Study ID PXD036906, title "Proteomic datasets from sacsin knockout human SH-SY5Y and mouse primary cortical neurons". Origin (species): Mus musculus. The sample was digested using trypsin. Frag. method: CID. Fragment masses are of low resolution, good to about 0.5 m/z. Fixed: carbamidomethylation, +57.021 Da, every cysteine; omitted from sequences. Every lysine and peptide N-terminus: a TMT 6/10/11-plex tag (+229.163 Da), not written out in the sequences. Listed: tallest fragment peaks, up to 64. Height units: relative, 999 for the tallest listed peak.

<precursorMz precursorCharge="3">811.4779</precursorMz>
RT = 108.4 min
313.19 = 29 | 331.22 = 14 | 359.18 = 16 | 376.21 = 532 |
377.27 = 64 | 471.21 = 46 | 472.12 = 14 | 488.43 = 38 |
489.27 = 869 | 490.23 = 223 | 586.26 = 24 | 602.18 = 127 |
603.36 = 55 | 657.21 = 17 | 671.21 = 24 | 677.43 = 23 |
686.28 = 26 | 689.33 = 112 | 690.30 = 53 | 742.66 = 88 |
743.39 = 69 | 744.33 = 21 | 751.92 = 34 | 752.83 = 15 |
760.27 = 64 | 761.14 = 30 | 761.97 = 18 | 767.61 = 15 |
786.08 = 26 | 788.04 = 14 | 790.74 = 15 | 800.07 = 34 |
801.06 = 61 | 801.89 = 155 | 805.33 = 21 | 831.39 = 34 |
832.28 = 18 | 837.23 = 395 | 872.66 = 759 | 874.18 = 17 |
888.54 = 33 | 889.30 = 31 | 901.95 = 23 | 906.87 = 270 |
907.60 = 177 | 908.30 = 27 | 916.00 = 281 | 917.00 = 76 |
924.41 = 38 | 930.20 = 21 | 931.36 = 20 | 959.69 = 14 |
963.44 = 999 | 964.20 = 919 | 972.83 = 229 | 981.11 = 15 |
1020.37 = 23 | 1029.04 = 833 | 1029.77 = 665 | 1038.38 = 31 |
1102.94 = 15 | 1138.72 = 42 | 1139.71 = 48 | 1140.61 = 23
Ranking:
  IGCLLSGGLDSSLVAASLLK (very likely)
Molecular formula: C102[13C]8H192N24[15N]2O32S
Calculated monoisotopic mass: 2431.4126 Da
Cleavages seen: 6 of 19
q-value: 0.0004
Protein: Asparagine synthetase [glutamine-hydrolyzing] (Asns, Q61024)
Location: 253-272
Species: Mus musculus
Measured neutral mass: 2431.412 Da
Annotated peaks: 376.21 y1 +K, 489.27 y2 +L, 602.18 y3 +L, 689.33 y4 +S, 760.27 y5 +A, 831.39 y6 +A, 801.89 b14^2, 837.23 b15^2 +A, 872.66 b16^2 +A, 916.00 b17^2 +S, 972.83 b18^2 +L, 1029.04 b19^2 +L, 471.21 y2-H2O, 906.87 b17-H2O^2, 963.44 b18-H2O^2, 377.27 y1+i, 472.12 y2-H2O+i, 490.23 y2+i, 603.36 y3+i, 690.30 y4+i, 761.14 y5+i, 832.28 y6+i